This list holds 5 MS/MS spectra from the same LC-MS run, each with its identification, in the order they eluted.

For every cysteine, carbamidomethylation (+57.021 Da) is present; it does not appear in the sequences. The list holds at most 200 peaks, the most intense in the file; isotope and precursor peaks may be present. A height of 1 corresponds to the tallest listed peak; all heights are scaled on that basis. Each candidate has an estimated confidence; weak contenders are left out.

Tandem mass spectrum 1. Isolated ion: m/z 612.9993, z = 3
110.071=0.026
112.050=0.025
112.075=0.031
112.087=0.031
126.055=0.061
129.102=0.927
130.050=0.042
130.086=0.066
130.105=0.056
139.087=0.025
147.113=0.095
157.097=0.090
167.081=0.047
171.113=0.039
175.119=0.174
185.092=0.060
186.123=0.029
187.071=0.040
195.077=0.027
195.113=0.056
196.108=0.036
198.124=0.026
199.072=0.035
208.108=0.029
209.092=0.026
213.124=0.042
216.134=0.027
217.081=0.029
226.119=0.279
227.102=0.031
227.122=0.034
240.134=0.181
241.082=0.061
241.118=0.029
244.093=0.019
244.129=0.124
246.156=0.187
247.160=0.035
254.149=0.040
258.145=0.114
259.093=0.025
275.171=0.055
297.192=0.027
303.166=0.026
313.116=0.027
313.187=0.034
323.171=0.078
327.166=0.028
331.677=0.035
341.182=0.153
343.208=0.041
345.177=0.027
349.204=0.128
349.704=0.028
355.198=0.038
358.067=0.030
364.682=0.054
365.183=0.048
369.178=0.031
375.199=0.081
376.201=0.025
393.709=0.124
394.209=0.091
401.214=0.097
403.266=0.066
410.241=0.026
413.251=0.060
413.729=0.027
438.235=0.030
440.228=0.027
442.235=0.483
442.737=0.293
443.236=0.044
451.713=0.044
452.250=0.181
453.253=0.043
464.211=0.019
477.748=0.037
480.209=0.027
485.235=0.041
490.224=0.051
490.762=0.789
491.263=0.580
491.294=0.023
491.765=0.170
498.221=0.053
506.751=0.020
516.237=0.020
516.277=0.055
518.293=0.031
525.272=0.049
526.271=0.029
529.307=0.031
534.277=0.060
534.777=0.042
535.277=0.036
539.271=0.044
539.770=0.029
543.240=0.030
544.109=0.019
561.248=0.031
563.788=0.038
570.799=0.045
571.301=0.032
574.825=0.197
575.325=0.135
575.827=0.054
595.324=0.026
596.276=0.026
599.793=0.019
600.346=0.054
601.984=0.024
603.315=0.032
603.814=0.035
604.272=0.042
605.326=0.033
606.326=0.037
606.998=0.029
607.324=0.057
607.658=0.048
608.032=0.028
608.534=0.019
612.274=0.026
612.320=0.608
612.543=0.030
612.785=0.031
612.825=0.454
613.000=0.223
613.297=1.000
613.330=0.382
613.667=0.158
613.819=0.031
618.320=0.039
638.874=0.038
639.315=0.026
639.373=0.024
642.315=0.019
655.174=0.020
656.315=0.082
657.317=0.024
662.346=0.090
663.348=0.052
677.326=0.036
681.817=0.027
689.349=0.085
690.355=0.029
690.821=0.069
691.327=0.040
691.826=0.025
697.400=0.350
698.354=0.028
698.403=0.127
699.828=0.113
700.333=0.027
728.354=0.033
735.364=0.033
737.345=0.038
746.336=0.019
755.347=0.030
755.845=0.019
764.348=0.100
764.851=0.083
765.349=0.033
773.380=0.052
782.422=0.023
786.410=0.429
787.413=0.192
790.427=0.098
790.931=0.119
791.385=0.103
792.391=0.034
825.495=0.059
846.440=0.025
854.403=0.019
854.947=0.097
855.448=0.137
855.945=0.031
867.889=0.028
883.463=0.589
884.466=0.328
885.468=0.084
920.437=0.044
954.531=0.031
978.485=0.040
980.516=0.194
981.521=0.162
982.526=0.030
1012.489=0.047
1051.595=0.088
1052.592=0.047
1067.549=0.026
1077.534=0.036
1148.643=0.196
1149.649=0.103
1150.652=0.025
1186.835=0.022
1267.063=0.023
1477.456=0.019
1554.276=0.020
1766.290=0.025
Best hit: KESSEKPPEKPAKPER 99%
Explained intensity: 37% | Species: Homo sapiens | Neutral mass: 1835.976 Da
Peak identities: immonium R-NH3 = 112.087, y1 = 175.119, b2-H2O = 240.134, b2-NH3 = 241.118, b2 = 258.145, int KPA = 297.192, b3-H2O = 327.166, b3 = 345.177, y6 2+ = 349.204, y6 2+ isotope = 349.704, int EKP = 355.198, b7 2+ = 393.709, b7 2+ isotope = 394.209, y3 = 401.214, y7 2+ = 413.251, b8 2+ = 442.235, b8 2+ isotope = 442.737, b8 2+ 2nd isotope = 443.236, int EKPP = 452.250, int EKPP isotope = 453.253, b9 2+ = 506.751, y4 = 529.307, b5-H2O = 543.240, b5 = 561.248, b10 2+ = 570.799, b10 2+ isotope = 571.301, y10 2+ = 574.825, y10 2+ isotope = 575.325, y10 2+ 2nd isotope = 575.827, y5 = 600.346, parent-H2O 3+ = 606.998, parent-NH3 3+ = 607.324, parent-NH3 3+ isotope = 607.658, parent 3+ = 613.000, parent 3+ isotope = 613.330, parent 3+ 2nd isotope = 613.667, y11 2+ = 638.874, y11 2+ isotope = 639.373, b6 = 689.349, b6 isotope = 690.355, y6 = 697.400, y6 isotope = 698.403, y14 2+ = 790.427, y14 2+ isotope = 790.931, y7 = 825.495, y15-NH3 2+ = 846.440, y15 2+ = 854.947, y15 2+ isotope = 855.448, y15 2+ 2nd isotope = 855.945, b8 = 883.463, b8 isotope = 884.466, b8 2nd isotope = 885.468, y8 = 954.531, b9 = 1012.489, y9 = 1051.595, y9 isotope = 1052.592, y10 = 1148.643, y10 isotope = 1149.649, y10 2nd isotope = 1150.652

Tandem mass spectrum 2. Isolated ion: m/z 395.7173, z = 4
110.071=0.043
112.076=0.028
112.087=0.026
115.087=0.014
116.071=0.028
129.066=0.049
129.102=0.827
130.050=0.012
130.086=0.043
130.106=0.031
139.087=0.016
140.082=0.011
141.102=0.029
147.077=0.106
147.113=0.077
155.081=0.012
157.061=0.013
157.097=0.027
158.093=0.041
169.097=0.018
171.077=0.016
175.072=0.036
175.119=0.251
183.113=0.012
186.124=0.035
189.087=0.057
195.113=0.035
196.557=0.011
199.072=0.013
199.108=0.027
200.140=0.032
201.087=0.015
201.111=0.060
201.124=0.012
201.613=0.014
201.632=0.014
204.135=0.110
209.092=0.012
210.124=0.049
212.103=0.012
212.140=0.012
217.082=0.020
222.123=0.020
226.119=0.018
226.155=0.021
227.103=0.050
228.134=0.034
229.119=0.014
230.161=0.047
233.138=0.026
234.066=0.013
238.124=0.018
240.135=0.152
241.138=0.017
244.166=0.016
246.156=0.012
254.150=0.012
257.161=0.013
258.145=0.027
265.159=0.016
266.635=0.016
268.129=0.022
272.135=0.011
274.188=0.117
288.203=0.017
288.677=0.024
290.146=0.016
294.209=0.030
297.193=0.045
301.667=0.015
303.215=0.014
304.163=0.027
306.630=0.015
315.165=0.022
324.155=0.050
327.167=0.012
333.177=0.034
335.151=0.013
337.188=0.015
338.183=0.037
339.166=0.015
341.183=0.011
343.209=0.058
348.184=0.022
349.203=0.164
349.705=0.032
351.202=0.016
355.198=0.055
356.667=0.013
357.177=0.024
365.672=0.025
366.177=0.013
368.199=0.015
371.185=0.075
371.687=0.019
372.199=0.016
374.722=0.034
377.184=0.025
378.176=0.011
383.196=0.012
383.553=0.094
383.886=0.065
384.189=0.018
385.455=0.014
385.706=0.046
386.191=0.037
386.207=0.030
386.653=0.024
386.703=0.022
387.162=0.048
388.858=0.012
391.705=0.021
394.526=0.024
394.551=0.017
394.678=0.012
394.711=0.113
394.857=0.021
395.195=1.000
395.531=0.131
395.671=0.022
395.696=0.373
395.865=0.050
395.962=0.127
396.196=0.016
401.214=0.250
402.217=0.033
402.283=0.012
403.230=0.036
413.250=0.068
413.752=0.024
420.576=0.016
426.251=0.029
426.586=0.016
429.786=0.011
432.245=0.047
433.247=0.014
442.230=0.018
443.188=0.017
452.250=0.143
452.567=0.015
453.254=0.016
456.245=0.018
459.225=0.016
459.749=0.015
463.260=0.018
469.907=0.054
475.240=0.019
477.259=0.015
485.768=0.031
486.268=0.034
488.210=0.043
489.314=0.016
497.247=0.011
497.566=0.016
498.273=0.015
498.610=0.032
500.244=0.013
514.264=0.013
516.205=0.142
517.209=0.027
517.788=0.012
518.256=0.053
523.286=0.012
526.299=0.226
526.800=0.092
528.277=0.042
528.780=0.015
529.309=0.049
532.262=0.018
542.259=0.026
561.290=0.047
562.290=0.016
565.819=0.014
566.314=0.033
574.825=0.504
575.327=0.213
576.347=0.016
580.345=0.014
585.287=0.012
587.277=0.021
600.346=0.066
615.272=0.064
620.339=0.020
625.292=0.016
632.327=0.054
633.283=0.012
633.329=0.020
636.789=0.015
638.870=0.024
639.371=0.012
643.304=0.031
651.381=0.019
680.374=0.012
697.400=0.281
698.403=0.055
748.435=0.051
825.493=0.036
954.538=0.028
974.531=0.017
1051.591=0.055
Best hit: SSEKPPEKPAKPER 99%
Explained intensity: 35% | Species: Homo sapiens | Neutral mass: 1578.840 Da
Peak identities: immonium R-NH3 = 112.087, a2 = 147.077, b2-H2O = 157.061, y1-NH3 = 158.093, b2 = 175.072, y1 = 175.119, y3 2+ = 201.111, y3 2+ isotope = 201.613, y6 3+ = 233.138, y4 2+ = 265.159, int KPA = 297.193, y2 = 304.163, int PPE = 324.155, int EKP-H2O = 337.188, y6 2+ = 349.203, y6 2+ isotope = 349.705, y9 3+ = 351.202, int EKP = 355.198, y10 3+ = 383.553, y10 3+ isotope = 383.886, y3-NH3 = 384.189, y3 = 401.214, y3 isotope = 402.217, y7 2+ = 413.250, y7 2+ isotope = 413.752, y11 3+ = 426.251, y11 3+ isotope = 426.586, b8 2+ = 442.230, int EKPP = 452.250, int EKPP isotope = 453.254, y13 3+ = 498.273, y9-NH3 2+ = 517.788, int PEKPA = 523.286, y9 2+ = 526.299, y9 2+ isotope = 526.800, y4 = 529.309, y10-H2O 2+ = 565.819, y10-NH3 2+ = 566.314, y10 2+ = 574.825, y10 2+ isotope = 575.327, y5 = 600.346, int PPEKPA = 620.339, y11 2+ = 638.870, y11 2+ isotope = 639.371, int PEKPAK = 651.381, y6-NH3 = 680.374, y6 = 697.400, y6 isotope = 698.403, y7 = 825.493, y8 = 954.538, y9 = 1051.591

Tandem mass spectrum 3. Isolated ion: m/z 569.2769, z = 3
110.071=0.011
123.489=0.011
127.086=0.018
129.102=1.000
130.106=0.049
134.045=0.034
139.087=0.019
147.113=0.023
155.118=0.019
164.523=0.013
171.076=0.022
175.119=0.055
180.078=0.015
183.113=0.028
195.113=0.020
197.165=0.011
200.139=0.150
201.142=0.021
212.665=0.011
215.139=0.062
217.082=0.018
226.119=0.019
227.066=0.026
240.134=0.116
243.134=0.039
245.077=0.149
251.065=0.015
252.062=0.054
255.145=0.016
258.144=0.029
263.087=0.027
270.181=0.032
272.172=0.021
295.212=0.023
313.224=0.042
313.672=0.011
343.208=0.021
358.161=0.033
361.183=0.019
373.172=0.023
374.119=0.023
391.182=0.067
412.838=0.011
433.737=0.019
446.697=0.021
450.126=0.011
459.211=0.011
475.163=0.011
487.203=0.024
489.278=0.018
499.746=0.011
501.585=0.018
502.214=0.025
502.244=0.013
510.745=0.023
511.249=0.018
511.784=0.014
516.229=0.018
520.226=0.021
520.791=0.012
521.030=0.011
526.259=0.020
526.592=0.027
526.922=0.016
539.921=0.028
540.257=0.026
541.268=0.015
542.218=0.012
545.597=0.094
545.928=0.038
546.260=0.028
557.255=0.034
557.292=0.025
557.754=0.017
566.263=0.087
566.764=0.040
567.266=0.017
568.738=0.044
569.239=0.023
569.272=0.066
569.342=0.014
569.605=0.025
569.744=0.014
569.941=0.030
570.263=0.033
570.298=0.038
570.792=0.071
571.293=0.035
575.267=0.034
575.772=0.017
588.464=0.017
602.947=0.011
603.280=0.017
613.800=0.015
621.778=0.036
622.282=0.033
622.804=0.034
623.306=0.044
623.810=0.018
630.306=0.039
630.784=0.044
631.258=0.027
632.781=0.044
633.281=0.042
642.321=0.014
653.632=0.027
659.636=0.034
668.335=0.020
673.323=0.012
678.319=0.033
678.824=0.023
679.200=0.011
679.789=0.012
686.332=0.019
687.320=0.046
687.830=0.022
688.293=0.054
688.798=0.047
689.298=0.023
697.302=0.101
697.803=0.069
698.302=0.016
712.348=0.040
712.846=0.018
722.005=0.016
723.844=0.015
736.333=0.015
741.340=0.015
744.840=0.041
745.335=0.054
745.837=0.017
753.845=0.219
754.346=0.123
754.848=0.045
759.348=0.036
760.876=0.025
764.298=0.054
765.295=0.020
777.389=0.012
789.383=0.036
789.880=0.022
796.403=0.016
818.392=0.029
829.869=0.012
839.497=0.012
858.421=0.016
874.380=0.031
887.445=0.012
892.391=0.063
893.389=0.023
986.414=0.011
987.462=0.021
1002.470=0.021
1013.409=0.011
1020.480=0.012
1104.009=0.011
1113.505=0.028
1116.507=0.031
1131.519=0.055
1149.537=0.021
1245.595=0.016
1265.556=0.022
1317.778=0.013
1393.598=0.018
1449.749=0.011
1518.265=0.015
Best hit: AKIEDEKKDEEKED 99%
Explained intensity: 42% | Species: Homo sapiens | Neutral mass: 1704.809 Da
Peak identities: y1 = 134.045, b2-NH3 = 183.113, b2 = 200.139, b2 isotope = 201.142, y2-H2O = 245.077, y2 = 263.087, b3-H2O = 295.212, b3 = 313.224, int IED = 358.161, y3-H2O = 373.172, int EDE = 374.119, y3 = 391.182, y7 2+ = 446.697, int IEDE = 487.203, y4-H2O = 502.214, y8 2+ = 510.745, y8 2+ isotope = 511.249, int EEKE = 516.229, y4 = 520.226, y13 3+ = 545.597, y13 3+ isotope = 545.928, y13 3+ 2nd isotope = 546.260, b5 = 557.292, y9-H2O 2+ = 566.263, y9-H2O 2+ isotope = 566.764, y9-H2O 2+ 2nd isotope = 567.266, parent 3+ = 569.272, parent 3+ isotope = 569.605, parent 3+ 2nd isotope = 569.941, y9 2+ = 575.267, y9 2+ isotope = 575.772, y5-H2O = 631.258, y10 2+ = 632.781, y10 2+ isotope = 633.281, b6 = 686.332, y11-H2O 2+ = 688.293, y11-H2O 2+ isotope = 688.798, y11-H2O 2+ 2nd isotope = 689.298, y11 2+ = 697.302, y11 2+ isotope = 697.803, y11 2+ 2nd isotope = 698.302, y12-H2O 2+ = 744.840, y12-NH3 2+ = 745.335, y12-NH3 2+ isotope = 745.837, y12 2+ = 753.845, y12 2+ isotope = 754.346, y12 2+ 2nd isotope = 754.848, y6 = 764.298, y6 isotope = 765.295, y7-H2O = 874.380, y7 = 892.391, y7 isotope = 893.389, y8-H2O = 1002.470, y8 = 1020.480, y9-H2O = 1131.519, y9 = 1149.537, y11 = 1393.598

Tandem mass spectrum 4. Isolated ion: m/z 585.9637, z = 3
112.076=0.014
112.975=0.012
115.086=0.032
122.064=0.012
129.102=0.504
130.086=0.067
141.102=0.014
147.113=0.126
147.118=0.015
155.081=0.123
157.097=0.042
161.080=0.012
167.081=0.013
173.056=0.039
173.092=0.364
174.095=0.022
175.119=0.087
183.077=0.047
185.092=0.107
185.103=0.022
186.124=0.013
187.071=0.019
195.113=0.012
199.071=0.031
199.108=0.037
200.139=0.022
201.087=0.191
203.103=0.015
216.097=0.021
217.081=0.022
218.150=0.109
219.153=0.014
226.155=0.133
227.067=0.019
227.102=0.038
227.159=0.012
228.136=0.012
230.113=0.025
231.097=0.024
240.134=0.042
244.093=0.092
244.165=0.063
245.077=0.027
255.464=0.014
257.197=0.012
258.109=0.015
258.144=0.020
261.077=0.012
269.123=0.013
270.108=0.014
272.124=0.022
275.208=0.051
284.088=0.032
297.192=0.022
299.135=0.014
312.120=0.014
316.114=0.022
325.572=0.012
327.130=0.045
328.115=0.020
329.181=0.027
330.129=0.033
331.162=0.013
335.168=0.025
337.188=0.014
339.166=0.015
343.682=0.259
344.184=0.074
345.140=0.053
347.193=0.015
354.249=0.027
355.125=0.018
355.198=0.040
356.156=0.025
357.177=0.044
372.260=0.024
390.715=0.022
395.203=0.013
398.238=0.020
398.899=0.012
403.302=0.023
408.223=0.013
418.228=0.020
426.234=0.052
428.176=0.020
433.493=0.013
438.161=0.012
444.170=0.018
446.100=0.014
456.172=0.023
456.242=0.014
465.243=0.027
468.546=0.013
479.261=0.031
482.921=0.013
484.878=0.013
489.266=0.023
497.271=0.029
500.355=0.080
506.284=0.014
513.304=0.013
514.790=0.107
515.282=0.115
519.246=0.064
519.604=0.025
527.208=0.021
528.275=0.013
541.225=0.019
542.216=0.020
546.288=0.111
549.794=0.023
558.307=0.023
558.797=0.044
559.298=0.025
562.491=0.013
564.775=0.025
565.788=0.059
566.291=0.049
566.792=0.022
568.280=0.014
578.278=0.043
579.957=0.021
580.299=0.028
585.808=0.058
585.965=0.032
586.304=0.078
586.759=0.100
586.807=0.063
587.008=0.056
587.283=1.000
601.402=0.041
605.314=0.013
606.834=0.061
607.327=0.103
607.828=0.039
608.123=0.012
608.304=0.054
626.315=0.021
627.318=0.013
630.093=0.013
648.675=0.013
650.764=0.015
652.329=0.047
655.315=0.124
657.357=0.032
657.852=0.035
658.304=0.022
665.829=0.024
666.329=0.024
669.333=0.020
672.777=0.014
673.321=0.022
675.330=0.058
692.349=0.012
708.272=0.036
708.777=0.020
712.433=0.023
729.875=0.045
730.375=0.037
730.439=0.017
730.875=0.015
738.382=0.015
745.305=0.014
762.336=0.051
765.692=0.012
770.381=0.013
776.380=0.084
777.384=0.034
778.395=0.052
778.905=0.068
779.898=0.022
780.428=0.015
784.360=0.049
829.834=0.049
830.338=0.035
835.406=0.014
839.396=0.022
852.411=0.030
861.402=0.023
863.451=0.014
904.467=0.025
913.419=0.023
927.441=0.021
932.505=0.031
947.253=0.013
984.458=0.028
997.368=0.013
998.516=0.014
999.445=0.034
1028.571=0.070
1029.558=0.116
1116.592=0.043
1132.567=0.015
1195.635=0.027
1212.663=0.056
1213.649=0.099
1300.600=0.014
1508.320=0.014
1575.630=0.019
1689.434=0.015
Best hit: EAPKAEPEKTEGAAEAK 99%
Explained intensity: 31% | Species: Homo sapiens | Neutral mass: 1754.869 Da
Peak identities: y1-H2O = 129.102, y1-NH3 = 130.086, y1 = 147.113, a2 = 173.092, a2 isotope = 174.095, b2-H2O = 183.077, y2-H2O = 200.139, b2 = 201.087, y2 = 218.150, y2 isotope = 219.153, b5-H2O 2+ = 240.134, int EGA = 258.109, int AAE = 272.124, int APK = 297.192, y3-H2O = 329.181, int PEK-H2O = 337.188, y3 = 347.193, int PEK = 355.198, a4 = 398.238, b4-H2O = 408.223, y4 = 418.228, b4 = 426.234, int PEKT = 456.242, b5-H2O = 479.261, y5 = 489.266, b5 = 497.271, y6-H2O = 528.275, y6 = 546.288, y11 2+ = 565.788, y11 2+ isotope = 566.291, y11 2+ 2nd isotope = 566.792, parent-H2O 3+ = 579.957, parent 3+ = 585.965, b6-H2O = 608.304, b6 = 626.315, b6 isotope = 627.318, int PKAEPE = 652.329, y7-NH3 = 658.304, y13 2+ = 665.829, y13 2+ isotope = 666.329, y7 = 675.330, y14 2+ = 729.875, y14 2+ isotope = 730.375, y14 2+ 2nd isotope = 730.875, y8 = 776.380, y8 isotope = 777.384, y15 2+ = 778.395, b8 = 852.411, y9 = 904.467
Another precursor seems to contribute: AEDGATPSPSNETPKKK, charge 3, m/z 586.30; its peaks: y2 = 275.208, b3 = 316.114, y3 = 403.302, b5 = 444.170, y4 = 500.355, y5 = 601.402, y9 = 1028.571, y11 = 1212.663

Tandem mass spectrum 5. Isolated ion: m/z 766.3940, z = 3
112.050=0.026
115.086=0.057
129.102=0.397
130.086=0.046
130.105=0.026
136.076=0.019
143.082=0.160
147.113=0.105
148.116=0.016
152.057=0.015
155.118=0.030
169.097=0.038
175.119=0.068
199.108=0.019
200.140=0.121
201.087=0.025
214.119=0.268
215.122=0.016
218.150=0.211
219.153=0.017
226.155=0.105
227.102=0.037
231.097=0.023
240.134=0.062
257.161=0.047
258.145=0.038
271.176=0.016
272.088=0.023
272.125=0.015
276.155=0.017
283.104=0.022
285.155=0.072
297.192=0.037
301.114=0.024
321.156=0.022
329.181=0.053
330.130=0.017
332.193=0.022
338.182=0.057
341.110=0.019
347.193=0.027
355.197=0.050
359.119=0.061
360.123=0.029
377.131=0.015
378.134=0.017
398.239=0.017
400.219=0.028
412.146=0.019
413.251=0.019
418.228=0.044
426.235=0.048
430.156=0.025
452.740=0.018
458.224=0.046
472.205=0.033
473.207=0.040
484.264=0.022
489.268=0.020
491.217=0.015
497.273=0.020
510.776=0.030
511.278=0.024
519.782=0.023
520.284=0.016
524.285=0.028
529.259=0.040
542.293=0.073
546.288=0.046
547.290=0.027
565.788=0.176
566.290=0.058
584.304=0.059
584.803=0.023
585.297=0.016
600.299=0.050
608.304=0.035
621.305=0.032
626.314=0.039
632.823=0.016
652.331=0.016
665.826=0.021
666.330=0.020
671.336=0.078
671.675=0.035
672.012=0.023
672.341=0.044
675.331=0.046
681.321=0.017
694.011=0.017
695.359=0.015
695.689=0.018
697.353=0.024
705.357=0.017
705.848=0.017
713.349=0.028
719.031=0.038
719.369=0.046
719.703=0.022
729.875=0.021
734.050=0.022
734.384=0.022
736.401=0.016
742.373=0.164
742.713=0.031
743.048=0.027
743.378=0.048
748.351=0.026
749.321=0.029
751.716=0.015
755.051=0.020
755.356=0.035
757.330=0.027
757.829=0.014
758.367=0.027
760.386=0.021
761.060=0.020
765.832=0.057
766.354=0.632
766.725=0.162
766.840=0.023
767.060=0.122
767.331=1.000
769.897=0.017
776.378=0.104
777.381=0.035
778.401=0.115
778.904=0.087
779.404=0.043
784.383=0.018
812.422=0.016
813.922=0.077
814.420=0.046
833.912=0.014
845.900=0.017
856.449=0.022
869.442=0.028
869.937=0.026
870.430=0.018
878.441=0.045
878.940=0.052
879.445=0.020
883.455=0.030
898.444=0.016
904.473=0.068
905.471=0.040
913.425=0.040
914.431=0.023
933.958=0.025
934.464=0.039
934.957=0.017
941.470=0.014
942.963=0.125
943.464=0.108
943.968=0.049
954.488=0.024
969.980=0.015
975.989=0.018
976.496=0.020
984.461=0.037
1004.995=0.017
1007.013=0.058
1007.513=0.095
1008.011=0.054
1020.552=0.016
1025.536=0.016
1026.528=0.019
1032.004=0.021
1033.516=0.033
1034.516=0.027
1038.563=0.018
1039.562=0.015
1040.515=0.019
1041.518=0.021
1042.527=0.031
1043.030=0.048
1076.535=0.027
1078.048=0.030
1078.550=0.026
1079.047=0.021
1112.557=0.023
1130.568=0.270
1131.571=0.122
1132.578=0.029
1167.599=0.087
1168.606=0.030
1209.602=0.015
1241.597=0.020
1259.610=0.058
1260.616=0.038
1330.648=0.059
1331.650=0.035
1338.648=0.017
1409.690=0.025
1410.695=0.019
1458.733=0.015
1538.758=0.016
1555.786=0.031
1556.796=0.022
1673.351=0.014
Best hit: AAAAKEEAPKAEPEKTEGAAEAK 99%
Explained intensity: 63% | Species: Homo sapiens | Neutral mass: 2296.160 Da
Peak identities: a2 = 115.086, y1-H2O = 129.102, y1-NH3 = 130.086, y1-H2O isotope = 130.105, b2 = 143.082, y1 = 147.113, y1 isotope = 148.116, int AP = 169.097, int EP-CO = 199.108, y2-H2O = 200.140, int EA = 201.087, b3 = 214.119, b3 isotope = 215.122, y2 = 218.150, y2 isotope = 219.153, int PK = 226.155, int EP = 227.102, int TE = 231.097, int KE-H2O = 240.134, a4 = 257.161, int KE = 258.145, int AAK = 271.176, int AAE = 272.125, b4 = 285.155, int APK = 297.192, y3-H2O = 329.181, int EEA = 330.130, y3 = 347.193, int PEK = 355.197, y4-H2O = 400.219, b5 = 413.251, y4 = 418.228, int EAPK = 426.235, y9 2+ = 452.740, int AKEE = 458.224, b10 2+ = 484.264, y5 = 489.268, b11-H2O 2+ = 510.776, b11-H2O 2+ isotope = 511.278, b11 2+ = 519.782, b11 2+ isotope = 520.284, b6-H2O = 524.285, y6-NH3 = 529.259, b6 = 542.293, y6 = 546.288, y6 isotope = 547.290, y11 2+ = 565.788, y11 2+ isotope = 566.290, b12 2+ = 584.304, b12 2+ isotope = 584.803, y12-H2O 2+ = 621.305, int PKAEPE = 652.331, y13 2+ = 665.826, y13 2+ isotope = 666.330, b7 = 671.336, b7 isotope = 672.341, y7 = 675.331, y20 3+ = 695.359, y20 3+ isotope = 695.689, b14 2+ = 697.353, y21 3+ = 719.031, y21 3+ isotope = 719.369, y21 3+ 2nd isotope = 719.703, y14 2+ = 729.875, b8 = 742.373, y22 3+ = 742.713, y22 3+ isotope = 743.048, y22 3+ 2nd isotope = 743.378, y8-H2O = 758.367, parent-H2O 3+ = 760.386, y8 = 776.378, y8 isotope = 777.381, y15 2+ = 778.401, y15 2+ isotope = 778.904, y15 2+ 2nd isotope = 779.404, y16 2+ = 813.922, y16 2+ isotope = 814.420, y17-H2O 2+ = 869.442, y17-H2O 2+ isotope = 869.937, y17 2+ = 878.441, y17 2+ isotope = 878.940, y17 2+ 2nd isotope = 879.445, y9 = 904.473, y9 isotope = 905.471, y18-H2O 2+ = 933.958, y18-H2O 2+ isotope = 934.464, y18 2+ = 942.963, y18 2+ isotope = 943.464, y18 2+ 2nd isotope = 943.968, b20 2+ = 975.989, b20 2+ isotope = 976.496, y19 2+ = 1007.013, y19 2+ isotope = 1007.513, y19 2+ 2nd isotope = 1008.011, b11-H2O = 1020.552, b21-NH3 2+ = 1032.004, y10 = 1033.516, y10 isotope = 1034.516, b11 = 1038.563, b11 isotope = 1039.562, b21 2+ = 1040.515, y20 2+ = 1042.527, y20 2+ isotope = 1043.030, y21 2+ = 1078.048, y21 2+ isotope = 1078.550, y21 2+ 2nd isotope = 1079.047, y11-H2O = 1112.557, y11 = 1130.568, y11 isotope = 1131.571, y11 2nd isotope = 1132.578, b12 = 1167.599, b12 isotope = 1168.606, y12-H2O = 1241.597, y12 = 1259.610, y12 isotope = 1260.616, y13 = 1330.648, y13 isotope = 1331.650, y14 = 1458.733, y15-NH3 = 1538.758, y15 = 1555.786, y15 isotope = 1556.796

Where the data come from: Species of origin: Homo sapiens. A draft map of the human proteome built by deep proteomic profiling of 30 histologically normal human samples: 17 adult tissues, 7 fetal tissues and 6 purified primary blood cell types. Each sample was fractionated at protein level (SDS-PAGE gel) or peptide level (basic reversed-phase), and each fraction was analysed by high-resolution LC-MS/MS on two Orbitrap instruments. Experimental condition: clinical group: histologically normal; time: adult; material: frontal cortex; extract: basic reversed-phase peptide fractionation; method: basic reversed-phase fractionation, LTQ Orbitrap Elite; fraction: 01. The peptide ions were fragmented by HCD.